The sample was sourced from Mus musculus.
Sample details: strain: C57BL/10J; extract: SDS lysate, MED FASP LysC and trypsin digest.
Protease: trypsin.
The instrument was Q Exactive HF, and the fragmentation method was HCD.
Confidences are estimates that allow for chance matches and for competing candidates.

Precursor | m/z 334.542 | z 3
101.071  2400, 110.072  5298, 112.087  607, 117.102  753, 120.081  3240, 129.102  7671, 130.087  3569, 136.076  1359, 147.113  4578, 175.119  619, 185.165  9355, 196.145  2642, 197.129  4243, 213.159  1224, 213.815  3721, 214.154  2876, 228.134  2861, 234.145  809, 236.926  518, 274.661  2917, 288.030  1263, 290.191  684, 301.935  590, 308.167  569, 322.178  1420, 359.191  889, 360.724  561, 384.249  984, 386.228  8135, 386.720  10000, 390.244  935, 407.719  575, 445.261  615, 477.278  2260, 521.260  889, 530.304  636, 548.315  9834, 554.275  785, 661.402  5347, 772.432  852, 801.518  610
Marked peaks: {"immonium Q": 101.071, "immonium R-NH3": 112.087, "y1-H2O": 129.102, "y1-NH3": 130.087, "y1": 147.113, "a2": 185.165, "b2": 213.159, "internal-VQ": 228.134, "y2": 234.145, "y5^2": 274.661, "y7-H2O^2": 386.228, "y7-NH3^2": 386.720, "y3": 390.244, "y4": 477.278, "y5-H2O": 530.304, "y5": 548.315, "y6": 661.402, "y7-NH3": 772.432}
Likeliest peptide: LVQIASRSK
Estimated probability: 99%
Lower-ranked matches: none in contention
Modified residues: none
Backbone bonds with an ion: 7 of 8
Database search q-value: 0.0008
Protein match: Heterogeneous nuclear ribonucleoprotein U-like protein 2 (Hnrnpul2, Q00PI9)
Order taken from the database: L1-V2